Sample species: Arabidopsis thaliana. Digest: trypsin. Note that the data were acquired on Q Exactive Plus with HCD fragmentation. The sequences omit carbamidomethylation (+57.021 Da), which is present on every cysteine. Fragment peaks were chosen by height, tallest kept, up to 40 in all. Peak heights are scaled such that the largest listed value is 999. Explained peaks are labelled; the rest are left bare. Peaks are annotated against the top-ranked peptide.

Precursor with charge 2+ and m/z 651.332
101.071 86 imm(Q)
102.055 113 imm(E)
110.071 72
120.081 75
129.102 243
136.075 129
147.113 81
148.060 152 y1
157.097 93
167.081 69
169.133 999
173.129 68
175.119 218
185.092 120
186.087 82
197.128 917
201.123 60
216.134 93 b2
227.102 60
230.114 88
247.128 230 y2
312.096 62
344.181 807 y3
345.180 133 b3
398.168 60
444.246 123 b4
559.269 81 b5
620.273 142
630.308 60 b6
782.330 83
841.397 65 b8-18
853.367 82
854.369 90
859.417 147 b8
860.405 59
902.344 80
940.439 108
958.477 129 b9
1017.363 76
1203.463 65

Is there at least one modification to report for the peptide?
No.

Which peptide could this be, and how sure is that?
SKEVDATQVPVE, 0.99

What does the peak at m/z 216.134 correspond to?
At m/z 216.134 the ion is b2, which denotes the first 2 residues (SK), charge 1+.

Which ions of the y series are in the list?
y1, y2 and y3.

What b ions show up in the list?
b2, b3, b4, b5, b6, b8 and b9.

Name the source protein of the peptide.
Protein TIC 62, chloroplastic (TIC62, Q8H0U5), residues 405 to 416 (not unique: other genes encoding it, 4).